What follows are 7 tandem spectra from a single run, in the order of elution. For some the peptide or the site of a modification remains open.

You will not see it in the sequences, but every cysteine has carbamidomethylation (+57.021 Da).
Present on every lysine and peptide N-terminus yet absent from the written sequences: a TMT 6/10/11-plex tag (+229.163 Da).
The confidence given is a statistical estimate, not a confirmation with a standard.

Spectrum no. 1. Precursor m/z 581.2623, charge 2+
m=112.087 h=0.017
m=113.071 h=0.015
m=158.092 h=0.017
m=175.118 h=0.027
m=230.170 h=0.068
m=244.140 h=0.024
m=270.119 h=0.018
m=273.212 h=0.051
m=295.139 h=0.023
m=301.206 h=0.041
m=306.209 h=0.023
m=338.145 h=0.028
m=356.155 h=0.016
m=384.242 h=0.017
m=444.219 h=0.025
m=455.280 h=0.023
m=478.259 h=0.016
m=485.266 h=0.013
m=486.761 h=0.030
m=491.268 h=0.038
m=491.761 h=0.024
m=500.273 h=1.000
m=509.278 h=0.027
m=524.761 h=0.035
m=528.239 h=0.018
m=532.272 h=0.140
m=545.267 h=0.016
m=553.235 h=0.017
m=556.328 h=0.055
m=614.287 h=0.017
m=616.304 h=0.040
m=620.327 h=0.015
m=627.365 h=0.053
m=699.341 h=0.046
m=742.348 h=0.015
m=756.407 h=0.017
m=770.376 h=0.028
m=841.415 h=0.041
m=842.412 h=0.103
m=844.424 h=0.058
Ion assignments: 175.118 [y1]; 301.206 [b1]; 620.327 [b4]; 158.092 [y1-NH3]; 244.140 [y2-H3PO4]; 444.219 [y4-H3PO4]; 545.267 [y5-H3PO4]; 616.304 [y6-H3PO4]; 384.242 [b2-CH4SO]; 455.280 [b3-CH4SO]; 556.328 [b4-CH4SO]; 627.365 [b5-CH4SO]; 756.407 [b6-CH4SO]; 273.212 [a1]; 532.272 [precursor-H3PO4++]; 112.087 [R-NH3 immonium]; 230.170 [tag ion]
Rank 1: AM[Oxidation]ATAES[Phospho]R
Match confidence: 95%
Competing matches: n/a
Calculated mass: 1160.5100 Da
Mass error: +0.1 ppm
Species: Chlamydomonas reinhardtii
Observed mass: 1160.510 Da
Stretches of unproven order: M2-T4, A5-S7

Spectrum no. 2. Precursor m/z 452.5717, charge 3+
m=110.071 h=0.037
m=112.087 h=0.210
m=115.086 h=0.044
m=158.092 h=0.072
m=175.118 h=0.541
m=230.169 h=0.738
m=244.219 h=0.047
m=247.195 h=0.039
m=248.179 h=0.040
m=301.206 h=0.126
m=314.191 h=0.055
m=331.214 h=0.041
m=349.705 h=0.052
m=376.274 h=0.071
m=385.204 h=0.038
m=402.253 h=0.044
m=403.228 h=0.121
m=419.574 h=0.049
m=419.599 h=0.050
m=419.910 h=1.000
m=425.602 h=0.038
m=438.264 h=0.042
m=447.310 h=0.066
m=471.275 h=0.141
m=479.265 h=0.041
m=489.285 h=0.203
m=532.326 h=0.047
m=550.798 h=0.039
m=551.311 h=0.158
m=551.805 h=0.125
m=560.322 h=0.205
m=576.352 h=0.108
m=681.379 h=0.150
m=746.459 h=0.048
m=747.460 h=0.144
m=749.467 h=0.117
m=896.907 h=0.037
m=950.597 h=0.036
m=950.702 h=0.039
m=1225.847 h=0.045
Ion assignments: 175.118 [y1]; 331.214 [y2]; 301.206 [b1]; 402.253 [b2]; 489.285 [b3]; 560.322 [b4]; 158.092 [y1-NH3]; 314.191 [y2-NH3]; 349.705 [y6-H3PO4++]; 479.265 [y9-H3PO4++]; 471.275 [b3-H2O]; 532.326 [a4]; 419.910 [precursor-H3PO4+++]; 112.087 [R-NH3 immonium]; 230.169 [tag ion]
Rank 1: ATSAAS[Phospho]NLRR
Match confidence: 90%
Competing matches: n/a
Calculated mass: 1354.6921 Da
Mass error: +0.8 ppm
Species: Chlamydomonas reinhardtii
Observed mass: 1354.693 Da
Stretches of unproven order: A5-L8

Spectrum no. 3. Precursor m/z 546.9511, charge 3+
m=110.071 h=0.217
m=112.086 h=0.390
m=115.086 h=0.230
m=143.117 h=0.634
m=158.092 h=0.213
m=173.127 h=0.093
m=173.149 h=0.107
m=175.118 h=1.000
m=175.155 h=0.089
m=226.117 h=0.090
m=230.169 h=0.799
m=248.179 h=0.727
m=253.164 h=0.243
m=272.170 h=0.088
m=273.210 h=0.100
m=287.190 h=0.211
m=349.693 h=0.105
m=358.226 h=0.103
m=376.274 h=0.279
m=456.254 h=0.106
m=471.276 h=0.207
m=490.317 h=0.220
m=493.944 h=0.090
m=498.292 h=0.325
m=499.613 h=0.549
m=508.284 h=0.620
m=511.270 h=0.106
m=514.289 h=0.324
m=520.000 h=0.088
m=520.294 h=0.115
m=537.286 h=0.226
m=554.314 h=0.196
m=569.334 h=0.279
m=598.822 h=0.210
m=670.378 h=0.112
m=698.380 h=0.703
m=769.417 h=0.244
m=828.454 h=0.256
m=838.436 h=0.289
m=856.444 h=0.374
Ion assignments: none made
Rank 1: none found
Observed mass: 1637.831 Da

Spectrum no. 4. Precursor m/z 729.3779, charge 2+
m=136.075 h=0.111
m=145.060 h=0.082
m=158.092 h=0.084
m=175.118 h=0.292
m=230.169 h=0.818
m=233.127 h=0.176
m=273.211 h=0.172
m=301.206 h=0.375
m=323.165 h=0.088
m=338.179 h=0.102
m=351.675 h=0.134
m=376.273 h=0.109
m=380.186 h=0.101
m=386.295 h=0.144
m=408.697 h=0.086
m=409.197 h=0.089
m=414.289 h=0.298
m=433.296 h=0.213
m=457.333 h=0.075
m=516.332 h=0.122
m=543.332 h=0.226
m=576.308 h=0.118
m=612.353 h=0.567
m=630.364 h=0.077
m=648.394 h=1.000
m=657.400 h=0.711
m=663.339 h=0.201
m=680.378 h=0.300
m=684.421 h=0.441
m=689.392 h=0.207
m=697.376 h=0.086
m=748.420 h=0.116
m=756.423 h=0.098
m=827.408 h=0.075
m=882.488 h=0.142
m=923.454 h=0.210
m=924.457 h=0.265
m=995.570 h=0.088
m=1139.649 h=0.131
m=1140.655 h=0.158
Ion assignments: 376.273 [y1]; 433.296 [y2]; 748.420 [y5]; 301.206 [b1]; 414.289 [b2]; 543.332 [b3]; 516.332 [y3-CH4SO]; 684.421 [y5-CH4SO]; 612.353 [b4-H3PO4]; 273.211 [a1]; 386.295 [a2]; 697.376 [precursor-CH4SO++]; 230.169 [tag ion]
Rank 1: AIES[Phospho]PAM[Oxidation]GK
Match confidence: 90%
Competing matches: n/a
Calculated mass: 1456.7403 Da
Mass error: +0.7 ppm
Observed mass: 1456.741 Da
Stretches of unproven order: P5-M7

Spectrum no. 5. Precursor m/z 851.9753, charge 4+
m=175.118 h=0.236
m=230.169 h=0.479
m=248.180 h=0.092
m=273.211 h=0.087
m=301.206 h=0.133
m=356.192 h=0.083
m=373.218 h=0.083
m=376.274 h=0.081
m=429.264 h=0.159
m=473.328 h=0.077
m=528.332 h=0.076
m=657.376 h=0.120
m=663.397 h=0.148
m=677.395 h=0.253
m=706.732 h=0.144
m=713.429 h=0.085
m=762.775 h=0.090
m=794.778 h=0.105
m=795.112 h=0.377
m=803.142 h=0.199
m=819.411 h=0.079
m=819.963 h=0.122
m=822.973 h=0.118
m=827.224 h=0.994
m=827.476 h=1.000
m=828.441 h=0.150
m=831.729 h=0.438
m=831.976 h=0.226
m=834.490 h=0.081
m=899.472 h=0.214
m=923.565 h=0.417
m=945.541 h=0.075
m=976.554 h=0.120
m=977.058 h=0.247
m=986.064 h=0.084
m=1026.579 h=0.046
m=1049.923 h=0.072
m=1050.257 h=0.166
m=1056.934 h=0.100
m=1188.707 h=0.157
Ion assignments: none made
Rank 1: no reliable match
Observed mass: 3403.872 Da

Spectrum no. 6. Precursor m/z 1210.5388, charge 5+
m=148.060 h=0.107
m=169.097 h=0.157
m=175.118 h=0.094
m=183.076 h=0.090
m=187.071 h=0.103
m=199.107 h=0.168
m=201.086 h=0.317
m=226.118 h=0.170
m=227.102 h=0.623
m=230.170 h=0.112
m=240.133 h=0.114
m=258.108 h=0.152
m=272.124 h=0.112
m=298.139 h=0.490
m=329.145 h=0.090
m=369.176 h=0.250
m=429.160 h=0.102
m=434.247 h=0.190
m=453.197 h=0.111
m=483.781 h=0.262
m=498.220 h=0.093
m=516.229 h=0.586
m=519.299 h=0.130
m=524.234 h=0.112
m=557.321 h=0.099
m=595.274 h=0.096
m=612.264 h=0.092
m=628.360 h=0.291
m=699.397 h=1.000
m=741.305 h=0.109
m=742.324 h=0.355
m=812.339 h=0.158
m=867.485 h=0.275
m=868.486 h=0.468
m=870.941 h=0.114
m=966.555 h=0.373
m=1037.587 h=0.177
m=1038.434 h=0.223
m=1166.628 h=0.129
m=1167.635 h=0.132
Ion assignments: none made
Rank 1: none found
Observed mass: 6047.658 Da

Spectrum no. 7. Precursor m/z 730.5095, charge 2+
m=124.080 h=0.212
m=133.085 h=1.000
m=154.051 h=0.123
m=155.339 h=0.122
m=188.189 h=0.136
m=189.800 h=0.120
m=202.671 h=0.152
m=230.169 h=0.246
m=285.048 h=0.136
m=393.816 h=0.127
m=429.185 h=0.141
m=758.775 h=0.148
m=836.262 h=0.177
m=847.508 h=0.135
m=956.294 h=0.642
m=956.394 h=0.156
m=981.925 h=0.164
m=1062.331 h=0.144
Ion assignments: none made
Rank 1: unknown
Observed mass: 1459.004 Da

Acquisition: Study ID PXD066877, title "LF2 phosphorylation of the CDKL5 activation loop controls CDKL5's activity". Organism of origin: Chlamydomonas reinhardtii. Sample details: method: TMT 6-plex, Q Exactive Plus. Digestion was done with trypsin. Fragmentation was carried out by HCD.